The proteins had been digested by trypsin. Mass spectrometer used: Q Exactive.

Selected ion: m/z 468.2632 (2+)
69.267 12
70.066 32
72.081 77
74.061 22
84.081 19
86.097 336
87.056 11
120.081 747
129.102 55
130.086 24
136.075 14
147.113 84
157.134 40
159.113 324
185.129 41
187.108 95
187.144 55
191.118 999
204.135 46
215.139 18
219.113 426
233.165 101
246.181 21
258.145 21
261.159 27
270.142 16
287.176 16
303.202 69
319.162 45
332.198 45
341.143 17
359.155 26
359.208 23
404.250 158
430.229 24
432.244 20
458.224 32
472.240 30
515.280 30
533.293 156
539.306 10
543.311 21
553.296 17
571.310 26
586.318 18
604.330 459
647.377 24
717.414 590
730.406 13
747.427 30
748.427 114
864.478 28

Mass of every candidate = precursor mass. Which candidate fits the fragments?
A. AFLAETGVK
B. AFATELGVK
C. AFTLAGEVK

A, i.e. AFLAETGVK. b and y ions matched to peaks: 11 for A, 7 for B and 7 for C.

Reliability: 99%
Assignments:
m/z 72.081: imm. V
m/z 74.061: imm. T
m/z 84.081: imm. K-17
m/z 86.097: imm. L/I
m/z 120.081: imm. F
m/z 129.102: y1-18
m/z 130.086: y1-17
m/z 147.113: y1
m/z 157.134: int(LA-28)
m/z 185.129: int(LA)
m/z 191.118: a2
m/z 219.113: b2
m/z 233.165: int(FL-28)
m/z 246.181: y2
m/z 258.145: y5-18(2+)
m/z 261.159: int(FL)
m/z 303.202: y3
m/z 332.198: b3
m/z 359.155: int(AETG)
m/z 359.208: y7(2+)
m/z 404.250: y4
m/z 515.280: y5-18
m/z 533.293: y5
m/z 586.318: y6-18
m/z 604.330: y6
m/z 717.414: y7
m/z 864.478: y8